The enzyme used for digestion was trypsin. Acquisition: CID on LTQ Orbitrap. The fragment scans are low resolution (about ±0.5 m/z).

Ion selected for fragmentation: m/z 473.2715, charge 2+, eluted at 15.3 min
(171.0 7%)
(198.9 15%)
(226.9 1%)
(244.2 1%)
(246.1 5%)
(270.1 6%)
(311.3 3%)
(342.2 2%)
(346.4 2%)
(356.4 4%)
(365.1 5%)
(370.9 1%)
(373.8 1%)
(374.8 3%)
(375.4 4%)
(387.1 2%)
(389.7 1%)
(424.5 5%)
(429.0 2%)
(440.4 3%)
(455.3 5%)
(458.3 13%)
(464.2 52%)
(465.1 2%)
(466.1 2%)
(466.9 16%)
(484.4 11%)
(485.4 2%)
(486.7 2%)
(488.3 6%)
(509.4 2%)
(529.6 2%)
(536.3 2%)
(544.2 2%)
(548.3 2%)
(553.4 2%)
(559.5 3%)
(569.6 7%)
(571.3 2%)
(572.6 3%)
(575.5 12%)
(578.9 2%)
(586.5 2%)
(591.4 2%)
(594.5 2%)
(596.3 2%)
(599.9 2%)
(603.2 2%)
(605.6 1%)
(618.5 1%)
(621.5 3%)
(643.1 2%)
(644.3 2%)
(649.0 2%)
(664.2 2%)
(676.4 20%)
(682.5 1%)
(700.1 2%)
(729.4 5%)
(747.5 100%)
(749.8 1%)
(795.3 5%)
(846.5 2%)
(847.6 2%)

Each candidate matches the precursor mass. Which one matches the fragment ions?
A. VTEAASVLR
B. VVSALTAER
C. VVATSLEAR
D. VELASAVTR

Answer: C
In terms of matched b and y ions, the counts are 3 for A, 6 for B, 15 for C and 4 for D.

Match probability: 99%
Fragment ions:
ion	m/z
b2	198.9
y2	246.1
b3	270.1
y3	375.4
b5-18	440.4
b5	458.3
p-18(2+)	464.2
y4	488.3
b6-18	553.4
b6	571.3
y5	575.5
y6	676.4
y7-18	729.4
y7	747.5